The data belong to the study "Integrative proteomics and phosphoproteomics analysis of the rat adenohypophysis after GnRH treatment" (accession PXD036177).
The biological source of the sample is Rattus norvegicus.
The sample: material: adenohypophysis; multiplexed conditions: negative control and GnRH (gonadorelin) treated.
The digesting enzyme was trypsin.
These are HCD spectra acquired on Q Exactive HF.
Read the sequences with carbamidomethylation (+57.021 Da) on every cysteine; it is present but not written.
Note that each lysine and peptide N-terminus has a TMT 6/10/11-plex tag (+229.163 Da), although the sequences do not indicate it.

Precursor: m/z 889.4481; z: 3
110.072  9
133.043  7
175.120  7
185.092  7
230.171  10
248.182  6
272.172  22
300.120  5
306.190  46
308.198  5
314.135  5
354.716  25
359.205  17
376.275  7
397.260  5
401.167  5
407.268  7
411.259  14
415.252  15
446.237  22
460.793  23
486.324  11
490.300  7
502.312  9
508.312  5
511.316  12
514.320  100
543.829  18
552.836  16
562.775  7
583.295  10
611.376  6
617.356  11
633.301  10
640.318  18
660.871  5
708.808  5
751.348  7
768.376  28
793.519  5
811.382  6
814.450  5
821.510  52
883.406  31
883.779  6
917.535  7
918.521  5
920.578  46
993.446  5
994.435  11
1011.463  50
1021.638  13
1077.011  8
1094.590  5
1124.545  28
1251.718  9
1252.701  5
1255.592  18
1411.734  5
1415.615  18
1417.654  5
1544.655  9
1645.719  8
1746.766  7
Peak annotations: 110.072 imm. H; 133.043 imm. C(cam); 175.120 y1; 185.092 int(SP); 230.171 tag ion; 272.172 y2; 308.198 int(PPL); 359.205 y3; 407.268 int(VPPL); 411.259 int(PLVT); 415.252 b2; 446.237 y4; 486.324 a3; 508.312 int(PPLVT); 514.320 b3; 562.775 y10^2; 583.295 y5; 611.376 b4; 640.318 y6; 751.348 y7-17; 768.376 y7; 793.519 a6; 821.510 b6; 883.406 y8; 883.779 prec-17^3; 920.578 b7; 993.446 y9-18; 994.435 y9-17; 1011.463 y9; 1021.638 b8; 1077.011 y19^2; 1124.545 y10; 1251.718 b10; 1255.592 y11; 1411.734 b11; 1415.615 y12; 1544.655 y13; 1645.719 y14; 1746.766 y15
Candidate: GQVPPLVTTECMIQDQGHSSPR 99%
Molecular formula: C109[13C]4H185N32[15N]O37S2 | Precursor mass error: +2.6 ppm | Explained intensity: 72% | Backbone bonds with an ion: 19 of 21 | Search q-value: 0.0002 | Precursor neutral mass: 2665.322 Da | Residues whose order the peaks leave open: G1-Q2, P5-L6